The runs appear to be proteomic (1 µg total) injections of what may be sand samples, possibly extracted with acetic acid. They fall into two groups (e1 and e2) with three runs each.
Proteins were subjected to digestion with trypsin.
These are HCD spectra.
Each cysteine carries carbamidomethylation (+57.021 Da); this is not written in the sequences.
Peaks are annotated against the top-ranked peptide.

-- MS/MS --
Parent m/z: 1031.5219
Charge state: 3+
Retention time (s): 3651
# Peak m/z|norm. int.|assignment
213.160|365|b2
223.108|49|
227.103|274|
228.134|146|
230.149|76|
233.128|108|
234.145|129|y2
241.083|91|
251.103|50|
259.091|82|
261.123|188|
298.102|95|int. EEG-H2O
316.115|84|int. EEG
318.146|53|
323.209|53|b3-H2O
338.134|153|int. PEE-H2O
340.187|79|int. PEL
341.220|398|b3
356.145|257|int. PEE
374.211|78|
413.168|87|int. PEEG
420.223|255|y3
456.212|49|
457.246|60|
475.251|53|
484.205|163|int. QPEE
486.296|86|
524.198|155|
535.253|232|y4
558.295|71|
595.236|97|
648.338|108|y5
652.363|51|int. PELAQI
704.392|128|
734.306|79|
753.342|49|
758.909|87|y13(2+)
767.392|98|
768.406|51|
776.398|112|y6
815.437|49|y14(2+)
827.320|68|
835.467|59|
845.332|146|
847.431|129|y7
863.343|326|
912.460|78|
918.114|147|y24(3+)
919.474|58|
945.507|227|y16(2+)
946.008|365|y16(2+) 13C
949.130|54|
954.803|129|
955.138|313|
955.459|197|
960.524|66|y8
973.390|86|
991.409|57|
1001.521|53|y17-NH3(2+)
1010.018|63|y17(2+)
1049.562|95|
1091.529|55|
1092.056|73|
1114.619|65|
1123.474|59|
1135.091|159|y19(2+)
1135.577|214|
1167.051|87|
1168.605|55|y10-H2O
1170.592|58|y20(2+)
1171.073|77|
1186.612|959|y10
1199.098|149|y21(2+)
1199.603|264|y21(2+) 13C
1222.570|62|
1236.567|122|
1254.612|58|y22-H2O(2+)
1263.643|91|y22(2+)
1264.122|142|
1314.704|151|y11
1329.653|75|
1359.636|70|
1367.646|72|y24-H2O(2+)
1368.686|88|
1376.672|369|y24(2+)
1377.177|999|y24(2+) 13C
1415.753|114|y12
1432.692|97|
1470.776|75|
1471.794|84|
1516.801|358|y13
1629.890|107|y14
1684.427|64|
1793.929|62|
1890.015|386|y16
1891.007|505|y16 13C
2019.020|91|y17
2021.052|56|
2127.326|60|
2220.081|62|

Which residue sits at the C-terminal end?
K = lysine.

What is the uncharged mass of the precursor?
3091.544 Da, where the mass equals 3 times (m/z − 1.00728).

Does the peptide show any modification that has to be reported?
No, nothing to report.

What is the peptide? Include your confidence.
1. IVQPEEGASYEPYITTKPELAQIDWSK (almost certain, 99%)